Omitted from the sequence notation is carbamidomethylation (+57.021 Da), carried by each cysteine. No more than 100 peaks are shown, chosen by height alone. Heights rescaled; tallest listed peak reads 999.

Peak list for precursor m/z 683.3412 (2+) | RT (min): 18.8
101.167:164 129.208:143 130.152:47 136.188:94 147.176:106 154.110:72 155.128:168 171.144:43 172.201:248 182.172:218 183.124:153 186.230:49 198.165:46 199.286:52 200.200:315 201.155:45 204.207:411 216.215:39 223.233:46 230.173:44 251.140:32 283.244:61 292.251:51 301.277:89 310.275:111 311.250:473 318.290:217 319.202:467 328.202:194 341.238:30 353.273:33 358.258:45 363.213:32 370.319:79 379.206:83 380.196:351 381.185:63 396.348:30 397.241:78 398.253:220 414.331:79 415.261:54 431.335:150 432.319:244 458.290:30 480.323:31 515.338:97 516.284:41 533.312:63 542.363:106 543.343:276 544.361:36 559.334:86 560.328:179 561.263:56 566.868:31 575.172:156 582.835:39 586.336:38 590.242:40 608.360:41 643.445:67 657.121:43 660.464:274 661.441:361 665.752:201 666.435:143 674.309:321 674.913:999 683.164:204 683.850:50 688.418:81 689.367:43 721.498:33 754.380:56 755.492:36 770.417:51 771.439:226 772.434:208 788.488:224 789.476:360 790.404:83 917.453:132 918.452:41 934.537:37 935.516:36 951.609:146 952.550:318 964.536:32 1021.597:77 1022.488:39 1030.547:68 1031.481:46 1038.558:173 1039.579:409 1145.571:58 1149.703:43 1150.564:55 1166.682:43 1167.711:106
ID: QAQSYQTQLNGK
Probability correct: 60%
Runners-up: none of these (prob. 40%)
Observed mass: 1364.668 Da
Assigned peaks: 770.417: y7-H2O, 1031.481: b9-NH3

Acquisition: Experimental condition: run type: standard. Fragmentation was carried out by HCD. No biological sample was used; the peptides were synthesised.